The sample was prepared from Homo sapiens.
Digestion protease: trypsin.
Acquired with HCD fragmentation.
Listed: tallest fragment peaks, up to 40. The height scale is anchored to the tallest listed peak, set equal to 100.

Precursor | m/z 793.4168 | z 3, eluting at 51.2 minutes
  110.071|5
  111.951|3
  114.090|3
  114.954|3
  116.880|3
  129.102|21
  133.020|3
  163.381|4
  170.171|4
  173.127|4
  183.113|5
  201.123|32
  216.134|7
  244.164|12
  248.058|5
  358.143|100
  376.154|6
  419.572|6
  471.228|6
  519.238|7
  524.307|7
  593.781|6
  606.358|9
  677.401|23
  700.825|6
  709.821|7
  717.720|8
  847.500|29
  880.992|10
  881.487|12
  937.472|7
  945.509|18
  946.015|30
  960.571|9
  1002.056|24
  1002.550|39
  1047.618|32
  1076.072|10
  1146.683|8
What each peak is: 244.164 -> y2, 606.358 -> y5, 677.401 -> y6, 847.500 -> y8, 960.571 -> y9, 1047.618 -> y10, 524.307 -> y10++, 1146.683 -> y11, 880.992 -> y16++, 945.509 -> y17++, 1002.056 -> y18++, 376.154 -> b3, 709.821 -> b12++, 129.102 -> y1-H2O, 358.143 -> b3-H2O, 471.228 -> b4-H2O, 700.825 -> b12-H2O++, 201.123 -> a2, 216.134 -> SK internal, 110.071 -> immonium H, 881.487 -> y16++ isotope, 946.015 -> y17++ isotope, 1002.550 -> y18++ isotope
Interpretation: EVM[Oxidation]LENYSHLVSLGIAFSKPK
Conf.: very strong
Monoisotopic mass: 2377.2352 Da | Share of listed intensity explained: 85% | Bonds covered: 10 of 20 | Protein match: Zinc finger protein 169 (ZNF169, Q14929) | Taxon: Homo sapiens | Observed mass: 2377.229 Da | Residues the ladder does not order: E1-M3, N6-L10, G14-I15, F17-K19, P20-K21